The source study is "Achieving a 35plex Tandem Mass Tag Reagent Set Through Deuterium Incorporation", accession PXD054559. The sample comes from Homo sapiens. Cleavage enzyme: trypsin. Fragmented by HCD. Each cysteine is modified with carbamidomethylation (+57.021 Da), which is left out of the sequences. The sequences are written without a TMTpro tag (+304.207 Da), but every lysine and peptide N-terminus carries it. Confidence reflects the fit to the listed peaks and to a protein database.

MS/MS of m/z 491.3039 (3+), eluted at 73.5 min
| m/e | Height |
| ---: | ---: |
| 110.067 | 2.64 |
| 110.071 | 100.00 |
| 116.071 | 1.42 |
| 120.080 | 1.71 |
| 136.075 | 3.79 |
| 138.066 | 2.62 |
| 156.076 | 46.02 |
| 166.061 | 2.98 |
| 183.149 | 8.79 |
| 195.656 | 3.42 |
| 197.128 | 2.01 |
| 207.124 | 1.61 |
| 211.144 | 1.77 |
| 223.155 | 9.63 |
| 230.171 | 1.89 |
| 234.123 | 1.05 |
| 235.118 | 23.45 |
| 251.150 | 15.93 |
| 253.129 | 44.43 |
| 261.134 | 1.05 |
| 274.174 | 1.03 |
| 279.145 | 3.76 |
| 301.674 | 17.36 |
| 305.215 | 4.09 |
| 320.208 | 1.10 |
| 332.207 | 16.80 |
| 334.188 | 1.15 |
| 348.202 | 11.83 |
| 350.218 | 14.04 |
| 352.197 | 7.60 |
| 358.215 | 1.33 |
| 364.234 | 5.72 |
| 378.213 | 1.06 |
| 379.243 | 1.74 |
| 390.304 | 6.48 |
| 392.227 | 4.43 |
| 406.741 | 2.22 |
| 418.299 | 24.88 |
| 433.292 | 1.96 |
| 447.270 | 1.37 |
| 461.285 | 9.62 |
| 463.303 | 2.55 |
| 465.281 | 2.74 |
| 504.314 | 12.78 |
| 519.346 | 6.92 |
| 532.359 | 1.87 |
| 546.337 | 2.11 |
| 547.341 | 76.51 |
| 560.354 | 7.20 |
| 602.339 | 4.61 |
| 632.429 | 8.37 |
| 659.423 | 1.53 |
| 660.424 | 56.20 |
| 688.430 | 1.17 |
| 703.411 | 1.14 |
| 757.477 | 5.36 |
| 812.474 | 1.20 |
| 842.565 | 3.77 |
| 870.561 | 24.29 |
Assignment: IEIPIHIVPH
Probability: 99%
Calculated monoisotopic mass: 1470.8883 Da
Intensity explained: 90%
Cleavages seen: 9 of 9
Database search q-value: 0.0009
From protein: Lys-63-specific deubiquitinase BRCC36 (BRCC3, P46736)
Organism: Homo sapiens
Measured neutral mass: 1470.890 Da
Cleavage: one end was not made by the enzyme
Stretches of unproven order: none
Annotation: 110.071: imm H, 138.066: y1-H2O, 156.076: y1, 183.149: int IP-CO, 197.128: int VP, 211.144: int IP, 223.155: int IH-CO, 235.118: y2-H2O, 251.150: int IH, 253.129: y2, 301.674: y5++, 305.215: tag ion, 334.188: y3-H2O, 348.202: int PIH, 350.218: int HIV, 352.197: y3, 358.215: y6++, 364.234: int IHI, 390.304: a1, 406.741: y7++, 418.299: b1, 447.270: y4-H2O, 461.285: int IPIH, 463.303: int IHIV, 465.281: y4, 504.314: b6++, 519.346: a2, 547.341: b2, 560.354: int PIHIV, 602.339: y5, 632.429: a3, 660.424: b3, 757.477: b4, 812.474: y7, 842.565: a5, 870.561: b5